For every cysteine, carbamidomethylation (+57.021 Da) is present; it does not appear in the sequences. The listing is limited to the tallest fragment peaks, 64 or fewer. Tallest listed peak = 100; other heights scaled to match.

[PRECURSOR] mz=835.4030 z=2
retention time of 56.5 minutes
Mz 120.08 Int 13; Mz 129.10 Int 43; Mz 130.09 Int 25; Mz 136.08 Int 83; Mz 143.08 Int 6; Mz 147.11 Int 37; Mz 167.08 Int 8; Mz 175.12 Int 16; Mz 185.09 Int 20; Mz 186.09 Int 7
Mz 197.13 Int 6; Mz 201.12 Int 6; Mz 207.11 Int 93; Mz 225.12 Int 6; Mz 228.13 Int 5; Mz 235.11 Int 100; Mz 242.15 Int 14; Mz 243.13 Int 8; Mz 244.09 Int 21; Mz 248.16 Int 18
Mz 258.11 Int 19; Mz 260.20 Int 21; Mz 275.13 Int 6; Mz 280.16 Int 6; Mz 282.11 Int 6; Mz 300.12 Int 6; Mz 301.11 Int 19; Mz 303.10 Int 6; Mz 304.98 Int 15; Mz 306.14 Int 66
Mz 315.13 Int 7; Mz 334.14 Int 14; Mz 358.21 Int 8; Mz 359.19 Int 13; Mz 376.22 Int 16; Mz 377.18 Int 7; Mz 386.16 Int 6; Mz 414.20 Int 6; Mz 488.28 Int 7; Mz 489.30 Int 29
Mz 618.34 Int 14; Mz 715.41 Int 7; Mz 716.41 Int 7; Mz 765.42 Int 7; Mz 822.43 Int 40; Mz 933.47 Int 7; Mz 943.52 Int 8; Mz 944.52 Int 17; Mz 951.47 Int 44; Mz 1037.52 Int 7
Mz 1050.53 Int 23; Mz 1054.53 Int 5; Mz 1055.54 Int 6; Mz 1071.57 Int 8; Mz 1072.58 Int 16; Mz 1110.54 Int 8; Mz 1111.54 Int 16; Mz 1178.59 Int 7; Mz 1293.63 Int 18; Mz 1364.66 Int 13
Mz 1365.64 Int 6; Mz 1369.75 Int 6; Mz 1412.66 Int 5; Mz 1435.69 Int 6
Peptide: AYAADQVEGFELQTK
Confidence: high, 99%
Alternatives: -
PTMs: none; Bond coverage: 13 of 14; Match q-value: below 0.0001; Protein match: GRIP and coiled-coil domain-containing protein 1 (Gcc1, Q9D4H2); Species: Mus musculus; Observed mass: 1668.791 Da; Stretches of unproven order: A1-Y2
Fragment matches: {"y1": 147.11, "y2": 248.16, "y3": 376.22, "y4": 489.30, "y5": 618.34, "y6": 765.42, "y7": 822.43, "y8": 951.47, "y9": 1050.53, "y10": 1178.59, "y11": 1293.63, "y12": 1364.66, "y13": 1435.69, "b2": 235.11, "b3": 306.14, "b4": 377.18, "y1-H2O": 129.10, "y1-NH3": 130.09, "y3-H2O": 358.21, "y3-NH3": 359.19, "y8-H2O": 933.47, "a2": 207.11, "int. AA": 143.08, "int. EL-H2O": 225.12, "int. QV": 228.13, "int. LQ": 242.15, "int. EL": 243.13, "int. DQ": 244.09, "int. AAD": 258.11, "int. ADQ": 315.13, "int. EGF": 334.14, "int. AADQ": 386.16, "int. ADQV": 414.20, "immonium F": 120.08, "immonium Y": 136.08}
Probably mixed in: ANDPSLQEVNLNNIK, 2+, precursor 834.93. Ions: b2 186.09, y2 260.20, b3 301.11, y4 488.28, y6 715.41, y8 943.52, y9 1071.57

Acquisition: Source organism: Mus musculus. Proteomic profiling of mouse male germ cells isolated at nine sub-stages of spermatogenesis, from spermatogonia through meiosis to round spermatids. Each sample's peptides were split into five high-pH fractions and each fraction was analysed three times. Conditions of this sample: material: male germ cells; fraction: fraction 1. Digest: trypsin. Acquisition: HCD on Q Exactive HF.